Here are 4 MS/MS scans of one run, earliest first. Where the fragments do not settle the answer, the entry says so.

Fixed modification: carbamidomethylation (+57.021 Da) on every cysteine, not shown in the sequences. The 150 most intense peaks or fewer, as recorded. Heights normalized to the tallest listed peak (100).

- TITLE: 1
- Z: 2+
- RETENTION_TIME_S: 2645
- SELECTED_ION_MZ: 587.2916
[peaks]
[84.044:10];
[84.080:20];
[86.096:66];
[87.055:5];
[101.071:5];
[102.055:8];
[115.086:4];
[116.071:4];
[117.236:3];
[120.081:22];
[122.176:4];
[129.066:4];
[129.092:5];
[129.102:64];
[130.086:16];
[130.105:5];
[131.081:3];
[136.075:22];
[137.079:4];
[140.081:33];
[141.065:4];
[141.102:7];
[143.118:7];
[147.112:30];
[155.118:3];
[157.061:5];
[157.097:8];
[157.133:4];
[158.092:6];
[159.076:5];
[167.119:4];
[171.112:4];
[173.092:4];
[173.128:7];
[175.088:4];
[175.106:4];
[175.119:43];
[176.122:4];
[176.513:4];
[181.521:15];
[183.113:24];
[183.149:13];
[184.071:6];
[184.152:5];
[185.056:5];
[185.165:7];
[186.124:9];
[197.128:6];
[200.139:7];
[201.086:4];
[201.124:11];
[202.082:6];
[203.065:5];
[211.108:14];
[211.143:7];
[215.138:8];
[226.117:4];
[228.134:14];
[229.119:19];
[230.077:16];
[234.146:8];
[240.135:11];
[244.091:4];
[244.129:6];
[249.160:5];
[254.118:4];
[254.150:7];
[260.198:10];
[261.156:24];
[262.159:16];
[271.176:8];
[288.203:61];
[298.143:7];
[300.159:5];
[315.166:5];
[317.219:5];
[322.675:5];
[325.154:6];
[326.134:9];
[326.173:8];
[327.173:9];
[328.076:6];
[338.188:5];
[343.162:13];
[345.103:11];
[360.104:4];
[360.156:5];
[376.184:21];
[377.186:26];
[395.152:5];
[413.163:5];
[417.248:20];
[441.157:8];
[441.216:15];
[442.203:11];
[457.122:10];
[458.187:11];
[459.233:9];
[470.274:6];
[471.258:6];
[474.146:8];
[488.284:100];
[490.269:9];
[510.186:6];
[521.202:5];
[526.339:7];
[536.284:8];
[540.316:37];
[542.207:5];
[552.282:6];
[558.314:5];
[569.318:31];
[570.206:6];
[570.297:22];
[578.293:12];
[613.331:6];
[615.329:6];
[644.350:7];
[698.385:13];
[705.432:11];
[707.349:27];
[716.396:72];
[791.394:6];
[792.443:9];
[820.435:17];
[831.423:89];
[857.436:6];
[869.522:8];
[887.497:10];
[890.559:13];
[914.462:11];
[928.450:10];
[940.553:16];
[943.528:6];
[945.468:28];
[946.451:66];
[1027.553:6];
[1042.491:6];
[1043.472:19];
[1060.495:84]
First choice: LNN(deam)DEVAELR
Probability correct: 90%
Close rivals: LN(deam)NDEVAELR (5%)
Localization is not certain.
Modifications: deamidation on N3
Precursor neutral mass: 1172.569 Da
Fragment annotation, taking the likeliest candidate: 175.119 (y(1) +R); 288.203 (y(2) +L); 417.248 (y(3) +E); 488.284 (y(4) +A); 716.396 (y(6) +EV); 831.423 (y(7) +D); 946.451 (y(8) +N(deam)); 1060.495 (y(9) +N); 228.134 (b(2) +LN); 343.162 (b(3) +N(deam)); 458.187 (b(4) +D); 158.092 (y(1)-NH3); 271.176 (y(2)-NH3); 470.274 (y(4)-H2O); 471.258 (y(4)-NH3); 698.385 (y(6)-H2O); 1042.491 (y(9)-H2O); 1043.472 (y(9)-NH3); 211.108 (b(2)-NH3); 325.154 (b(3)-H2O); 326.134 (b(3)-NH3); 570.206 (b(5)-NH3); 200.139 (a(2)); 315.166 (a(3)); 578.293 (precursor-H2O^2); 143.118 (internal VA-CO); 171.112 (internal VA); 173.092 (internal AE-CO); 201.086 (internal AE); 201.124 (internal EV-CO); 202.082 (internal NN(deam)-CO); 229.119 (internal EV); 230.077 (internal NN(deam)); 300.159 (internal EVA); 345.103 (internal NN(deam)D); 360.104 (internal N(deam)DE); 474.146 (internal NN(deam)DE); 84.044 (imm E-H2O); 86.096 (imm L/I); 87.055 (imm N); 102.055 (imm E); 176.122 (y(1) 13C)

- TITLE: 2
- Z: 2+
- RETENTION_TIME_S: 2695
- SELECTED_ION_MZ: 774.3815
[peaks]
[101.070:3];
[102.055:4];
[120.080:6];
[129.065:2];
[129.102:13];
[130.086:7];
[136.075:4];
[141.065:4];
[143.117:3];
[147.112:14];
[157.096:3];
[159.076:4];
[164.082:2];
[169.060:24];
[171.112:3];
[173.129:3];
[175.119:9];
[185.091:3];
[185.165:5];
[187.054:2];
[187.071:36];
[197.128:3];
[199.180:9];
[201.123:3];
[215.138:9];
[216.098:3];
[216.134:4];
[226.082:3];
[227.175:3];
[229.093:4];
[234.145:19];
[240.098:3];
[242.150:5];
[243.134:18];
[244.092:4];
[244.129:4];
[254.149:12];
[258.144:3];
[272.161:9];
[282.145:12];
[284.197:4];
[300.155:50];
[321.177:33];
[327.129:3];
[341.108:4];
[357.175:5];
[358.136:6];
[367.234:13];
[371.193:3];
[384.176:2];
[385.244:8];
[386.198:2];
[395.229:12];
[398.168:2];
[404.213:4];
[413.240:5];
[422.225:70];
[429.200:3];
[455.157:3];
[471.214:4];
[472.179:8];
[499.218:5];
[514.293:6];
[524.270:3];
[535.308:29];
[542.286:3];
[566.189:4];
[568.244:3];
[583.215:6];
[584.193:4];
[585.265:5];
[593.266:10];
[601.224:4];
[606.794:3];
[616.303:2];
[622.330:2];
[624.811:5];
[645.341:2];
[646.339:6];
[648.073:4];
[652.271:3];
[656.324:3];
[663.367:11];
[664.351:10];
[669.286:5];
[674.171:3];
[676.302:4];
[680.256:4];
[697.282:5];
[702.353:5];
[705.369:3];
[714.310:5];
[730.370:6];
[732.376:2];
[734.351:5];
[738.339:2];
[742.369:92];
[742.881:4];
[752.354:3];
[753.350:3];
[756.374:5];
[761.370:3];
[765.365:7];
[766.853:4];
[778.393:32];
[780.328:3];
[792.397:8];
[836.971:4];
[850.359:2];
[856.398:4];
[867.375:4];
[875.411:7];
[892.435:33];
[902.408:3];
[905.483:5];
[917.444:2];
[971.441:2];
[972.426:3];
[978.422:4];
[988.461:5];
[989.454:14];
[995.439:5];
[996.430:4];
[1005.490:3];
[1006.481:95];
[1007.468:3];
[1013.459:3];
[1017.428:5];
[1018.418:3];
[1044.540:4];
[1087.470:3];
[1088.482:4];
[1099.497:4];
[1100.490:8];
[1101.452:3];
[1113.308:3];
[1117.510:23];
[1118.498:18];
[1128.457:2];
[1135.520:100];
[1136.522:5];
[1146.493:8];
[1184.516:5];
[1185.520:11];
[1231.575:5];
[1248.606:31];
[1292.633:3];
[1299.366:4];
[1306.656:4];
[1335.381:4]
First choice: EGLLENNN(deam)QITSSK
Probability correct: 60%
Close rivals: EGLLENNNQ(deam)ITSSK (35%)
Localization is not certain.
Precursor neutral mass: 1546.748 Da
Fragment annotation, taking the likeliest candidate: 147.112 (y(1) +K); 234.145 (y(2) +S); 321.177 (y(3) +S); 422.225 (y(4) +T); 535.308 (y(5) +I); 663.367 (y(6) +Q); 778.393 (y(7) +N(deam)); 892.435 (y(8) +N); 1006.481 (y(9) +N); 1135.520 (y(10) +E); 1248.606 (y(11) +L); 624.811 (y(11)^2); 187.071 (b(2) +EG); 300.155 (b(3) +L); 413.240 (b(4) +L); 542.286 (b(5) +E); 656.324 (b(6) +N); 1013.459 (b(9) +NN(deam)Q); 129.102 (y(1)-H2O); 130.086 (y(1)-NH3); 216.134 (y(2)-H2O); 404.213 (y(4)-H2O); 646.339 (y(6)-NH3); 761.370 (y(7)-NH3); 875.411 (y(8)-NH3); 988.461 (y(9)-H2O); 989.454 (y(9)-NH3); 1117.510 (y(10)-H2O); 1118.498 (y(10)-NH3); 1231.575 (y(11)-NH3); 169.060 (b(2)-H2O); 282.145 (b(3)-H2O); 395.229 (b(4)-H2O); 524.270 (b(5)-H2O); 752.354 (b(7)-H2O); 995.439 (b(9)-H2O); 102.055 (a(1)); 159.076 (a(2)); 272.161 (a(3)); 385.244 (a(4)); 143.117 (internal GL-CO); 171.112 (internal GL); 197.128 (internal IT-H2O); 199.180 (internal LL-CO); 215.138 (internal IT); 216.098 (internal EN-CO); 226.082 (internal EN-H2O); 227.175 (internal LL); 229.093 (internal NN); 242.150 (internal QI); 243.134 (internal LE); 244.092 (internal EN); 284.197 (internal GLL); 357.175 (internal LEN); 358.136 (internal ENN); 472.179 (internal NNN(deam)Q); 101.070 (imm Q); 1136.522 (y(10) 13C)

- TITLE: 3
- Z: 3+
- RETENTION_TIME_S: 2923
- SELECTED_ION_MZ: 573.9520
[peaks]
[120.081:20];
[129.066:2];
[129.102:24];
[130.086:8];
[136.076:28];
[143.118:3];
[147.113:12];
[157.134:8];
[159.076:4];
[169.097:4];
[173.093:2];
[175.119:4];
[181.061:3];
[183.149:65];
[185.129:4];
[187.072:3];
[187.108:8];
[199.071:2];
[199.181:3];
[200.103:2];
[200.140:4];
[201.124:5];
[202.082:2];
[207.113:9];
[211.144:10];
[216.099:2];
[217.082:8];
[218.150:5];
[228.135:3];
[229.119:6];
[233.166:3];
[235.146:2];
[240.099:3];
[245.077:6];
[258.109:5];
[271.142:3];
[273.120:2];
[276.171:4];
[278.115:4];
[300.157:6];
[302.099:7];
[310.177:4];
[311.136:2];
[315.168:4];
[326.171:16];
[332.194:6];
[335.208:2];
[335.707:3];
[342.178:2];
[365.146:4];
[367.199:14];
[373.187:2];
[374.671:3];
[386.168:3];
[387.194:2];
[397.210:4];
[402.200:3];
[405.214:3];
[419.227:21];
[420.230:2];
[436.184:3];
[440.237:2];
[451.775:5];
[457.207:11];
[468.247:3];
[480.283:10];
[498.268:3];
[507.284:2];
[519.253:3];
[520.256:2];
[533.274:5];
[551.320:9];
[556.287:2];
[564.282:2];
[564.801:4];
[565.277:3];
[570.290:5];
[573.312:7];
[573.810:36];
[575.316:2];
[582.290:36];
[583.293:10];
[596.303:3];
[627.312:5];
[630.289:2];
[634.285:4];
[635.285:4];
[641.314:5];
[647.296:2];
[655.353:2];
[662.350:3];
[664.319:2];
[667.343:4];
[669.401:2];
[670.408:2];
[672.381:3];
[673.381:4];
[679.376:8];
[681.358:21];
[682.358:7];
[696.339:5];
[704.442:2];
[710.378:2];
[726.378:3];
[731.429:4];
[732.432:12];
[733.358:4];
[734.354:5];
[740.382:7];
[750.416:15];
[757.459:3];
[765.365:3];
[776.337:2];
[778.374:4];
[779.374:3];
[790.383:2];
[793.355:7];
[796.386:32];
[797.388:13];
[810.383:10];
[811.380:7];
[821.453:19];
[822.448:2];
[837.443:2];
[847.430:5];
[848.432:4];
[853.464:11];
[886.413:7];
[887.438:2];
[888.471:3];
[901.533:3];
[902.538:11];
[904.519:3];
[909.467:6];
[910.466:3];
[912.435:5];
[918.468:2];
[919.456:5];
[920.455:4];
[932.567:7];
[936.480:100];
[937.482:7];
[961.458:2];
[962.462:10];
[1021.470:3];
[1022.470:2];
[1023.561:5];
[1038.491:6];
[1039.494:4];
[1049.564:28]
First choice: FKEQYNIDVYSNAK with an M+1 precursor
Probability correct: 99%
Modifications: none
Precursor neutral mass: 1718.834 Da (M+1 peak)
Fragment annotation: 147.113 (y(1) +K); 218.150 (y(2) +A); 332.194 (y(3) +N); 419.227 (y(4) +S); 582.290 (y(5) +Y); 681.358 (y(6) +V); 796.386 (y(7) +D); 909.467 (y(8) +I); 276.171 (b(2) +FK); 405.214 (b(3) +E); 533.274 (b(4) +Q); 696.339 (b(5) +Y); 810.383 (b(6) +N); 1038.491 (b(8) +ID); 129.102 (y(1)-H2O); 130.086 (y(1)-NH3); 200.140 (y(2)-H2O); 201.124 (y(2)-NH3); 315.168 (y(3)-NH3); 402.200 (y(4)-NH3); 564.282 (y(5)-H2O); 778.374 (y(7)-H2O); 793.355 (b(6)-NH3); 1021.470 (b(8)-NH3); 273.120 (internal SNA); 365.146 (internal YSN); 436.184 (internal YSNA); 120.081 (imm F); 136.076 (imm Y); 420.230 (y(4) 13C); 583.293 (y(5) 13C); 682.358 (y(6) 13C); 779.374 (y(7)-H2O 13C); 797.388 (y(7) 13C); 811.380 (b(6) 13C); 910.466 (y(8) 13C); 1022.470 (b(8)-NH3 13C); 1039.494 (b(8) 13C)

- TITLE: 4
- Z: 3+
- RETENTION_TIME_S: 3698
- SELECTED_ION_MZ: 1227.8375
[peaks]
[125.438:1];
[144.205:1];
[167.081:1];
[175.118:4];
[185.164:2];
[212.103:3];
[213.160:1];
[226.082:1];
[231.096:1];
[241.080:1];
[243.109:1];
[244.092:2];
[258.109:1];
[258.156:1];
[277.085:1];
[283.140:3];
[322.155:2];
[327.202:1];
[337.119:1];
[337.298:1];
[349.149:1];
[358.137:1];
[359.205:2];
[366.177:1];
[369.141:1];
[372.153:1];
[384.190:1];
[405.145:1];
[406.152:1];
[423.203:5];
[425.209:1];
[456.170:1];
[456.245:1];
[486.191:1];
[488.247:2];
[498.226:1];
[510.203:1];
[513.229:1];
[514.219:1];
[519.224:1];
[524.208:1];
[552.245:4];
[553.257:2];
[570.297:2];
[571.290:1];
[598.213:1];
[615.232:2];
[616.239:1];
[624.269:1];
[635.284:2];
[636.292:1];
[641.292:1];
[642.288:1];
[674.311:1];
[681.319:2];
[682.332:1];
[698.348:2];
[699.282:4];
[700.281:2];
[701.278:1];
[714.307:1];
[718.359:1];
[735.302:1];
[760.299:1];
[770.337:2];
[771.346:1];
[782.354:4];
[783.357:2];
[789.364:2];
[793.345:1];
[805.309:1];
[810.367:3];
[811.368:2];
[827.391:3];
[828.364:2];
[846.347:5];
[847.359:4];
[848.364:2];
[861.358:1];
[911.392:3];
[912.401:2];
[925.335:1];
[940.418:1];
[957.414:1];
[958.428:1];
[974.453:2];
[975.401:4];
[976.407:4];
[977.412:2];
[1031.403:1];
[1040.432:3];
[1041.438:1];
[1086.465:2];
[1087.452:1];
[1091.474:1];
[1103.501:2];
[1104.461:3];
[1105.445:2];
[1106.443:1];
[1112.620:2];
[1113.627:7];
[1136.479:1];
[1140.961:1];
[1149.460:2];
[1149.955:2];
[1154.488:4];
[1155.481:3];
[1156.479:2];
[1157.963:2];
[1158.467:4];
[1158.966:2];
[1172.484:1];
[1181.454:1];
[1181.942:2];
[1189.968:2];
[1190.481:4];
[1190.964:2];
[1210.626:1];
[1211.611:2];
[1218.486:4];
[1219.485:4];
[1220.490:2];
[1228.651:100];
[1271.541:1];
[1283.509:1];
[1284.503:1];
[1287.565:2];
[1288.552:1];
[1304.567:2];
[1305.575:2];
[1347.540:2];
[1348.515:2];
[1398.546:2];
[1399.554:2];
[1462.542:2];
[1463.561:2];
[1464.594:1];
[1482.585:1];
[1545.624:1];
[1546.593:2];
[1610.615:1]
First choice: VLNENQEFESNPNATEQEM(ox)NENEEFM(diox)ETMR
Probability correct: 75%
Close rivals: VLNENQEFESNPNATEQEM(ox)NENEEFMETM(diox)R (15%)
Localization is not certain.
Precursor neutral mass: 3680.491 Da
Fragment annotation, taking the likeliest candidate: 175.118 (y(1) +R); 699.282 (y(5)); 846.347 (y(6) +F); 975.401 (y(7) +E); 1218.486 (y(9) +NE); 1347.540 (y(10) +E); 1140.961 (y(18)^2); 213.160 (b(2) +VL); 327.202 (b(3) +N); 456.245 (b(4) +E); 570.297 (b(5) +N); 698.348 (b(6) +Q); 827.391 (b(7) +E); 974.453 (b(8) +F); 1103.501 (b(9) +E); 1304.567 (b(11) +SN); 519.224 (y(4)-NH3); 553.257 (b(5)-NH3); 681.319 (b(6)-NH3); 810.367 (b(7)-NH3); 957.414 (b(8)-NH3); 1086.465 (b(9)-NH3); 1287.565 (b(11)-NH3); 185.164 (a(2)); 283.140 (internal PNA); 358.137 (internal NEN); 372.153 (internal ENQ); 384.190 (internal PNAT); 405.145 (internal QEM(ox)); 513.229 (internal PNATE); 641.292 (internal PNATEQ); 700.281 (y(5) 13C); 701.278 (y(5) 13C2); 811.368 (b(7)-NH3 13C); 976.407 (y(7) 13C); 977.412 (y(7) 13C2); 1219.485 (y(9) 13C); 1220.490 (y(9) 13C2); 1305.575 (b(11) 13C)

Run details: This one is from Lathyrus oleraceus. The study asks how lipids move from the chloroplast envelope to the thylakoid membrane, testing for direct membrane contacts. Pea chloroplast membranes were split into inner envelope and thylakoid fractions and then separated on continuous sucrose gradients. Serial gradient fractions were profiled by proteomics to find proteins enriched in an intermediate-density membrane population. The digestion used trypsin. Measured on Orbitrap Eclipse.